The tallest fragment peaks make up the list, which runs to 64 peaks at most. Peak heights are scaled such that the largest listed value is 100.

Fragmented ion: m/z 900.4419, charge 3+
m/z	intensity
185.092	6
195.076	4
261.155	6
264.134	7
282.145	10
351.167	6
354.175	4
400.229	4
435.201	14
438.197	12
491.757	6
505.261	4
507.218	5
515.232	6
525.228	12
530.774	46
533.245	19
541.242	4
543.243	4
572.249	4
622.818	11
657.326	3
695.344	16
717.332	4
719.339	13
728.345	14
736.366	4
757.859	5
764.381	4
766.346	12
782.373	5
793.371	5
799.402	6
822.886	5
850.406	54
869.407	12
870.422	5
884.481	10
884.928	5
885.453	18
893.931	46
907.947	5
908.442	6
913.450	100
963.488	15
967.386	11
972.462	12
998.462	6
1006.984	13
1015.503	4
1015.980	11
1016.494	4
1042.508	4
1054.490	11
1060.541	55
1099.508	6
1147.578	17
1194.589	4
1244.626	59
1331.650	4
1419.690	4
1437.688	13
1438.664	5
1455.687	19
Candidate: GGPPSHPSPVPPSSSSPSPLGGSTLC(pam)GGK
How sure: 40%
Observed mass: 2698.304 Da
Peak annotations:
  261.155 y3+
  435.201 y4+
  736.366 y7+
  850.406 y9+
  963.488 y10+
  1060.541 y11+
  530.774 y11++
  1147.578 y12+
  1244.626 y13+
  622.818 y13++
  1331.650 y14+
  893.931 y19++
  533.245 b6+
  717.332 b8+
  913.450 b10+
  1194.589 b13+
  1455.687 b16+
  728.345 b16++
  719.339 y7-NH3+
  657.326 y14-H2O++
  884.928 y19-H2O++
  515.232 b6-H2O+
  885.453 a10+
  185.092 internal-PS
  264.134 internal-PPS-H2O
  282.145 internal-PPS
  543.243 internal-PPSSSS

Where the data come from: This one is from Mus musculus. Recorded for this sample: strain: Pkd1 flox/flox; Pax8rtTA; TetOCre; material: primary kidney cell culture; extract: anti-Anks3 immunoprecipitate, 75 kDa gel band. Protease for the digest: trypsin. MS/MS acquired on Q Exactive Plus.